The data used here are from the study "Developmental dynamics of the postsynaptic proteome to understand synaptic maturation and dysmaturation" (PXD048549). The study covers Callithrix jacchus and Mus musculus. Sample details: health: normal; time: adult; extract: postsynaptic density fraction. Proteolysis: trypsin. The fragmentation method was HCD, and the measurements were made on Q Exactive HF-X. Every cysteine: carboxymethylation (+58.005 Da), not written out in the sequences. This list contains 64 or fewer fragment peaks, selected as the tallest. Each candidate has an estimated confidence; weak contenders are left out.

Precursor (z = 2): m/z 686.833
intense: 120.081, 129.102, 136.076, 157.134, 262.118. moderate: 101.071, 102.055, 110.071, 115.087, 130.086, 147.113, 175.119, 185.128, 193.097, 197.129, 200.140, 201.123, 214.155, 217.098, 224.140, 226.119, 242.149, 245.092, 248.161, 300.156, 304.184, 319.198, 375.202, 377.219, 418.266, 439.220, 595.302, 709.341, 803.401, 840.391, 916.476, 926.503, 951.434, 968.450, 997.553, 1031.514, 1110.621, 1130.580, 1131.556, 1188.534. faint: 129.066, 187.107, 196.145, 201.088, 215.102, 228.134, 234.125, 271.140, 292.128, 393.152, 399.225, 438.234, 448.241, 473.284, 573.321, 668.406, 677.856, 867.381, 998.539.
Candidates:
* LAGYQMNFETAK [very strong]
Calculated monoisotopic mass: 1371.6493 Da | Cleavages seen: 8 of 11 | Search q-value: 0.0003
Ions assigned: Imm-Q 101.071; Imm-E 102.055; Imm-F 120.081; int AG 129.066; y1-18 129.102; y1-17 130.086; Imm-Y 136.076; y1 147.113; a2 157.134; b2 185.128; y2-18 200.140; y2-17 201.123; a3 214.155; b3-18 224.140; int NF-28 234.125; b3 242.149; int NF 262.118; int YQ 292.128; y3 319.198; y4 448.241; y5 595.302; y7 840.391; y8-17 951.434; y8 968.450; y10 1188.534